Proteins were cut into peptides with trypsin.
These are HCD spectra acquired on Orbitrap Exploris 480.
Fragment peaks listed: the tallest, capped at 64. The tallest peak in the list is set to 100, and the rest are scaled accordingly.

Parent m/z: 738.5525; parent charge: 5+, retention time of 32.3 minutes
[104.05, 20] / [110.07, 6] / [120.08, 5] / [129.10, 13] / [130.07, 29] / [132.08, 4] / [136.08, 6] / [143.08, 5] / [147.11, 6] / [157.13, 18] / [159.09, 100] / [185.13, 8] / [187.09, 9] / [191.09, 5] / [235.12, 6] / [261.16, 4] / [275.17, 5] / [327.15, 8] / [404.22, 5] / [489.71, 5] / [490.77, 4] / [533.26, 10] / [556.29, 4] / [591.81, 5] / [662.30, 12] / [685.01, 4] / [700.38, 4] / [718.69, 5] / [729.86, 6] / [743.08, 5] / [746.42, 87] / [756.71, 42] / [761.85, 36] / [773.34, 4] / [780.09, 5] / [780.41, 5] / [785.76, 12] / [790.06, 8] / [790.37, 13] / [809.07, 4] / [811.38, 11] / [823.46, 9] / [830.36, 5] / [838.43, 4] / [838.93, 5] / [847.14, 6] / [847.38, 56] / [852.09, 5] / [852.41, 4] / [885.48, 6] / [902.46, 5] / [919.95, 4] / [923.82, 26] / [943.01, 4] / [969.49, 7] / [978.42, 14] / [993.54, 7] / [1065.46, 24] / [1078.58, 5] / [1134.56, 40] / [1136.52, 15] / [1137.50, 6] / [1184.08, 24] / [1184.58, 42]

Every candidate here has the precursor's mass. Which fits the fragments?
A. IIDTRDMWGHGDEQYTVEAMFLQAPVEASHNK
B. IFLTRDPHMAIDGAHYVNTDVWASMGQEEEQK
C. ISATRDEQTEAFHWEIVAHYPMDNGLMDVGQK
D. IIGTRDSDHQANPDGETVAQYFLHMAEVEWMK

B
Per candidate, the matched b and y ions number 2 for A, 20 for B, 2 for C and 1 for D.

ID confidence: 0.99
Matched peaks:
m/z 159.09: W immonium
m/z 746.42: b6
m/z 847.38: y7
m/z 756.71: b20(3+)
m/z 1184.58: b21(2+) M+1
m/z 1134.56: b20(2+)
m/z 1184.08: b21(2+)
m/z 1065.46: y9
m/z 104.05: M immonium
m/z 157.13: AI-CO internal
m/z 978.42: y8
m/z 129.10: y1-H2O
m/z 662.30: y5
m/z 533.26: y4
m/z 185.13: AI internal
m/z 969.49: b17(2+)
m/z 136.08: Y immonium
m/z 235.12: PH internal
m/z 110.07: H immonium
m/z 147.11: y1
m/z 830.36: y7-NH3
m/z 275.17: y2
m/z 838.93: b15(2+) M+1
m/z 404.22: y3
m/z 120.08: F immonium
m/z 489.71: y8(2+)
m/z 591.81: b10(2+)
m/z 919.95: b16(2+)
m/z 838.43: b15(2+)
m/z 490.77: b8(2+)
m/z 773.34: y6-NH3
m/z 556.29: b9(2+)
m/z 261.16: b2